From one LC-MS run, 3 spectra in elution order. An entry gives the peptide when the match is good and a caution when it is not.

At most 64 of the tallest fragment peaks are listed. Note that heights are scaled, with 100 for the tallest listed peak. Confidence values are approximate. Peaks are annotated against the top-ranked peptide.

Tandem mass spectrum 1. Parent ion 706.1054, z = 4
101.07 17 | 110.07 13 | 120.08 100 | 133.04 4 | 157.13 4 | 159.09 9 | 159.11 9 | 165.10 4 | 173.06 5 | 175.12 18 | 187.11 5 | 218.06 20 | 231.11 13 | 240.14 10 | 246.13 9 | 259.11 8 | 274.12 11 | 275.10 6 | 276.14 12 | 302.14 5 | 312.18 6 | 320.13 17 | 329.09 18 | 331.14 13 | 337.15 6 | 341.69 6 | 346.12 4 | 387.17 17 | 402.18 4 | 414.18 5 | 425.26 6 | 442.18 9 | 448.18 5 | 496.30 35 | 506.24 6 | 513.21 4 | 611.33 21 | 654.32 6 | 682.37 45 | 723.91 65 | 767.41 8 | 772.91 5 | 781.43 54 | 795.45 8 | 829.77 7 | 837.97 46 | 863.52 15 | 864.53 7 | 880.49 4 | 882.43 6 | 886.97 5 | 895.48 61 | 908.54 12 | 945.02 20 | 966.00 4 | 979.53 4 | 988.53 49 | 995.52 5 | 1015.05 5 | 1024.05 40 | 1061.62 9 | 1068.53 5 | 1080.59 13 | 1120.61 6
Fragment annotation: 175.12 is y1 +R, 863.52 is y7, 1061.62 is y9 +PT, 259.11 is b2 +(-17.03)-QF, 387.17 is b3 +Q, 231.11 is a2, 506.24 is int. PDHGV, 101.07 is imm Q, 110.07 is imm H, 120.08 is imm F, 159.09 is imm W
Top hit: (-17.03)-QFQFTAWPDHGVPEHPTPFLAFLR
Assignment confidence: tentative, 60%
Other possibilities: another sequence or form, tentative, 40%

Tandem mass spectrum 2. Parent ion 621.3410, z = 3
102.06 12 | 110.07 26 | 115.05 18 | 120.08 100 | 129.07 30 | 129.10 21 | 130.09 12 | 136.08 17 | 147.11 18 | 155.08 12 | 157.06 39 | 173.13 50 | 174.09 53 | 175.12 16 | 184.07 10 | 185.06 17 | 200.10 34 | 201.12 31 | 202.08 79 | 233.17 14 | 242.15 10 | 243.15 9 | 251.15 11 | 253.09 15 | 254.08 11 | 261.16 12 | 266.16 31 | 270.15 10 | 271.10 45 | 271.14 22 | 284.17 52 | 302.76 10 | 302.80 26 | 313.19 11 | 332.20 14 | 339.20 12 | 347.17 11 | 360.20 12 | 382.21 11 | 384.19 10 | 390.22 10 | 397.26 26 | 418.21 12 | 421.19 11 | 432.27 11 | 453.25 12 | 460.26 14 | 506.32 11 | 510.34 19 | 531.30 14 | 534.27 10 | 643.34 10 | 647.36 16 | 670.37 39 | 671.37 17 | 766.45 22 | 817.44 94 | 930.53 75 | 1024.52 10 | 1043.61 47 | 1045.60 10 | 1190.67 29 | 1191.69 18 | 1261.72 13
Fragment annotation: 147.11 is y1 +K, 284.17 is y2 +H, 397.26 is y3 +L, 510.34 is y4 +L, 670.37 is y5 +C(+57.02), 817.44 is y6 +F, 930.53 is y7 +L, 1043.61 is y8 +L, 1190.67 is y9 +F, 1261.72 is y10 +A, 202.08 is b2 +NS, 129.10 is y1-18, 130.09 is y1-17, 266.16 is y2-18, 184.07 is b2-18, 185.06 is b2-17, 271.10 is b3-18, 384.19 is b4-18, 174.09 is a2, 129.07 is int. AG, 173.13 is int. SL-28, 200.10 is int. AGA, 201.12 is int. SL, 233.17 is int. FL-28, 242.15 is int. LAG, 251.15 is int. LH, 261.16 is int. FL, 271.14 is int. AGAA, 313.19 is int. LAGA, 332.20 is int. AFL, 347.17 is int. GAAF, 421.19 is int. LFC(+57.02), 110.07 is imm H, 120.08 is imm F
Top hit: NSSLAGAAFLLFC(+57.02)LLHK
Assignment confidence: firm, 99%

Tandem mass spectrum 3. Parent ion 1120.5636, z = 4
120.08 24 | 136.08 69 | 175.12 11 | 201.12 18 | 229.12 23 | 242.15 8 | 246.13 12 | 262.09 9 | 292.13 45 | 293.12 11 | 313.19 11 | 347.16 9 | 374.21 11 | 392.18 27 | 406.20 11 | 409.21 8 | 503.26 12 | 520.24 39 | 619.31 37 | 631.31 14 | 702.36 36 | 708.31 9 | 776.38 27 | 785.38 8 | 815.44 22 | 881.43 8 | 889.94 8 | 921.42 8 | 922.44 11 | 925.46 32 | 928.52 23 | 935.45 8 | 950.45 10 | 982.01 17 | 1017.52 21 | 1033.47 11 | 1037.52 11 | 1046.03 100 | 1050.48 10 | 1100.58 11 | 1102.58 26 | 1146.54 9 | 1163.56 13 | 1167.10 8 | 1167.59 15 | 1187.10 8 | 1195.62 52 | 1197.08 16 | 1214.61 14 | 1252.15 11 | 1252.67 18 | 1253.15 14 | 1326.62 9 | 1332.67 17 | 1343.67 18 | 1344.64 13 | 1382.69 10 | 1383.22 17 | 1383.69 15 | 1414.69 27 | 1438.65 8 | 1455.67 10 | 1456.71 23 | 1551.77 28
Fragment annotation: 175.12 is y1 +R, 374.21 is y3 +QA, 503.26 is y4 +E, 631.31 is y5 +Q, 702.36 is y6 +A, 815.44 is y7 +I, 928.52 is y8 +I, 1100.58 is y10 +GD, 1214.61 is y11 +N, 1343.67 is y12 +E, 1414.69 is y13 +A, 1551.77 is y14 +H, 776.38 is y14^2+, 889.94 is y16^2+ +QV, 925.46 is y17^2+ +A, 982.01 is y18^2+ +I, 1017.52 is y19^2+ +A, 1046.03 is y20^2+ +G, 1102.58 is y21^2+ +L, 1167.10 is y22^2+ +E, 1195.62 is y23^2+ +G, 1252.15 is y24^2+ +L, 1382.69 is y26^2+ +TC(+57.02), 229.12 is b2 +DL, 392.18 is b3 +Y, 520.24 is b4 +Q, 619.31 is b5 +V, 921.42 is b8 +SNT, 1050.48 is b9 +E, 1163.56 is b10 +L, 1326.62 is b11 +Y, 1455.67 is b12 +E, 881.43 is y16-17^2+, 1037.52 is y20-17^2+, 1187.10 is y23-17^2+, 1146.54 is b10-17, 1438.65 is b12-17, 201.12 is a2, 242.15 is int. LGA, 262.09 is int. TC(+57.02), 292.13 is int. YQ, 293.12 is int. YE, 313.19 is int. IAQ, 406.20 is int. ELY, 120.08 is imm F, 136.08 is imm Y, 1167.59 is y22^2+ isotope
Top hit: DLYQVSNTELYEIFTC(+57.02)LGELGAIAQVHAENGDIIAQEQAR
Assignment confidence: good, 90%

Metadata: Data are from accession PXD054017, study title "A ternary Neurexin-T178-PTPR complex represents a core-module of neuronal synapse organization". Organisms in this study: Mus musculus and Rattus norvegicus. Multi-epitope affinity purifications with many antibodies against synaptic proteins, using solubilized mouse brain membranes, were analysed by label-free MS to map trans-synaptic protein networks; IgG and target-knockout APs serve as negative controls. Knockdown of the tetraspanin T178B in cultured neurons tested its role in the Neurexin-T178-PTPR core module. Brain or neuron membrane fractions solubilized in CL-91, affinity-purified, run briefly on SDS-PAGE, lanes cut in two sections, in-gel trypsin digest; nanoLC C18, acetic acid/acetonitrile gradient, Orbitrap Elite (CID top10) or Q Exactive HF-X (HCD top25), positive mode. The digestion used trypsin. The spectra were recorded with HCD fragmentation.